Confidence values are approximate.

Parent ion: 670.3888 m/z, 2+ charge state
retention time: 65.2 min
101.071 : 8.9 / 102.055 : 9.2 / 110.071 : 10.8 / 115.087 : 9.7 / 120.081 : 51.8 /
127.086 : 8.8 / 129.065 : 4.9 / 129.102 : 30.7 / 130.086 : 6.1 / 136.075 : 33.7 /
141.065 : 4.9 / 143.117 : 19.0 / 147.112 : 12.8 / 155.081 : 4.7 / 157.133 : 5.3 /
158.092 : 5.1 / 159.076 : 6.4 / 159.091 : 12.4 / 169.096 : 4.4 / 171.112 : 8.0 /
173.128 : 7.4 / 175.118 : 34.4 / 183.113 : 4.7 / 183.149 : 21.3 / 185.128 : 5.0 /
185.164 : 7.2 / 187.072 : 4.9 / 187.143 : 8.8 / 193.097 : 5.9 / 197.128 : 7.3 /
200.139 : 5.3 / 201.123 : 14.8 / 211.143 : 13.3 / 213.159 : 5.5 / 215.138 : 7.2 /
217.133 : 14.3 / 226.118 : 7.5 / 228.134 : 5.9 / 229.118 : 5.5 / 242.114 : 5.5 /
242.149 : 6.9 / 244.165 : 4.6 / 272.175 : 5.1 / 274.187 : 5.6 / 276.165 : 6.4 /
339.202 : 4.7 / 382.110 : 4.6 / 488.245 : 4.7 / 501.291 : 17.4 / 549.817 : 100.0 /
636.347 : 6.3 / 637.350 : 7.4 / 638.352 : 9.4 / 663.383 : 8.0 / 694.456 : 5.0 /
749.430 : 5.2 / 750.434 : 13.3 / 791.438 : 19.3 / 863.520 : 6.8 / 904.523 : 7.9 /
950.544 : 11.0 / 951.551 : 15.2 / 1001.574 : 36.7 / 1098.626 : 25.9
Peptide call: AGLPPIQEFIVR (confident, 99%)
Chemical formula: C63H102N16O16; Theoretical neutral mass: 1338.7660 Da; Precursor error: -2.2 ppm; Backbone bonds with an ion: 8 of 11; Protein's organism: Phaeodactylum tricornutum; Neutral mass: 1338.763 Da
Annotation: a2 101.07, immonium E 102.06, immonium F 120.08, b2 129.07, int. GL-CO 143.12, y1-NH3 158.09, int. GL 171.11, y1 175.12, int. LP-CO 183.15, int. IV-CO 185.16, int. LP 211.14, int. IV 213.16, b3 242.15, y2 274.19, b4 339.20, y8++ 501.29, y9++ 549.82, y5 663.38, y6 791.44, y7 904.52, y8 1001.57, y9 1098.63

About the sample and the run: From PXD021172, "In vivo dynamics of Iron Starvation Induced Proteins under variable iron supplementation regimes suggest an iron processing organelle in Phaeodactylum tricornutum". Sampled organism(s): Phaeodactylum tricornutum. Cells grown in Mf medium, then 3 days iron-deficient ± 1 µM Ga(III)-DFCH; sonication with digitonin, acetone precipitation, trypsin digestion, ZipTip desalting; nanoLC C18 50 cm, 2 h gradient, Q Exactive Plus, HCD Top20 DDA. Sample details: material: cells. Digestion of the proteins employed trypsin. What were the spectra measured on? Q Exactive Plus.